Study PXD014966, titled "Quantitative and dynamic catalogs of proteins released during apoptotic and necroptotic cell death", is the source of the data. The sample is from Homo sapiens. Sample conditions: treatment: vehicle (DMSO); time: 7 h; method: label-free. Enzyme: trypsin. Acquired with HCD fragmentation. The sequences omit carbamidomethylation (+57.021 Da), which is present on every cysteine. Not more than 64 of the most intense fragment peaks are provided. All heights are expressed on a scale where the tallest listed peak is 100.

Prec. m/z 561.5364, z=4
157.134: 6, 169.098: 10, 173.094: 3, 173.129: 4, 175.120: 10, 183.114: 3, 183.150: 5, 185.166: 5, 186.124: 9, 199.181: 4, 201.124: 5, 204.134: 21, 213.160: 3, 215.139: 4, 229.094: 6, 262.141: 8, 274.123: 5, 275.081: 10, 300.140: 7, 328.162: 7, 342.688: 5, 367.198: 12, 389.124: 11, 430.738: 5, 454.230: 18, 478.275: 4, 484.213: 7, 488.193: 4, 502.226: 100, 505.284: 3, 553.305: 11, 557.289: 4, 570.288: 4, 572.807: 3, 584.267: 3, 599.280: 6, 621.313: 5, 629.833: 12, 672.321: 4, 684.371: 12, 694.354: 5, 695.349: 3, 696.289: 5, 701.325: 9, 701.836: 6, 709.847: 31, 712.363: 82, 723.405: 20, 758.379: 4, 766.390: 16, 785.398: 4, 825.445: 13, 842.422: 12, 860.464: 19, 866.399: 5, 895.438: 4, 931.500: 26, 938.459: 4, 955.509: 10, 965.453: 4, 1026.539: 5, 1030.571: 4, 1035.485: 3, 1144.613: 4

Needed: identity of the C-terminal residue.
Lysine, written K.

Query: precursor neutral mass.
2242.116 Da, where the mass equals 4 times (m/z − 1.00728).

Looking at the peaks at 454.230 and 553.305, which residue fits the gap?
The match is valine (V): gap 99.075, residue mass 99.068.

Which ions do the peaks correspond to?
{"b2-NH3": 169.098, "internal IV-CO": 185.166, "b2": 186.124, "y2": 204.134, "internal IV": 213.160, "internal NN": 229.094, "internal LC": 274.123, "internal CN": 275.081, "b7²⁺": 300.140, "internal NNV": 328.162, "y3": 367.198, "internal CNN": 389.124, "y8²⁺": 430.738, "y4": 454.230, "b6-H2O": 484.213, "internal CNNV": 488.193, "b6": 502.226, "y5": 553.305, "y11²⁺": 572.807, "b7": 599.280, "y12-NH3²⁺": 621.313, "y12²⁺": 629.833, "a8": 684.371, "b8-H2O": 694.354, "y13²⁺": 709.847, "b8": 712.363, "y7": 723.405, "y14²⁺": 766.390, "b9": 825.445, "y8": 860.464, "y9": 931.500, "y10": 1030.571, "y11": 1144.613}

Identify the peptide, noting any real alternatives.
1. KGDSGGPLLCNNVAHGIVSYGK, 0.99

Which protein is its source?
Cathepsin G (CTSG, P08311), residues 198 to 219.

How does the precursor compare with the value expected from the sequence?
The theoretical m/z is 561.5364, which gives an error of 0.0 ppm.

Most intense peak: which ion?
Peak m/z 502.226 -> b6: the first 6 residues (KGDSGG), charge 1+.